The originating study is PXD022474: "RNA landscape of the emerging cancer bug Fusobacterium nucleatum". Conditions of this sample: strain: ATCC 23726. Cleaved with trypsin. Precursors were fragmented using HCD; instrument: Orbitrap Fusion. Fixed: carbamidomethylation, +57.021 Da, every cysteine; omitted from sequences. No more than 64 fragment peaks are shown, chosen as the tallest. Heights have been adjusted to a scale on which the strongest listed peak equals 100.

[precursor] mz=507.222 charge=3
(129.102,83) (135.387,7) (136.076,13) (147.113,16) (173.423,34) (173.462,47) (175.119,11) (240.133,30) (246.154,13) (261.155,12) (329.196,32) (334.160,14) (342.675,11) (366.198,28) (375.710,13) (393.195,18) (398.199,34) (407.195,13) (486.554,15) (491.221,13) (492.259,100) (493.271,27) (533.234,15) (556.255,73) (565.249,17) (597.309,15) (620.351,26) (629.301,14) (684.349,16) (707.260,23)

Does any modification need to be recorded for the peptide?
Yes, this peptide carries oxidation on M1 and oxidation on M10.

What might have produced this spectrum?
M[+15.9949]DKNSDEKYM[+15.9949]AR (confidence 99%)

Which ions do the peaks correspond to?
imm. Y = 136.08 | y(1) = 175.12 | y(2) = 246.15 | y(5)-17(2+) = 334.16 | y(5)(2+) = 342.68 | y(3) = 393.20 | y(6)-18(2+) = 398.20 | y(6)(2+) = 407.20 | y(4)-64 = 492.26 | y(4) = 556.26 | y(9)(2+) = 565.25 | y(5)-64 = 620.35 | y(10)(2+) = 629.30 | y(5) = 684.35 | b(6) = 707.26

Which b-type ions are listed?
b6.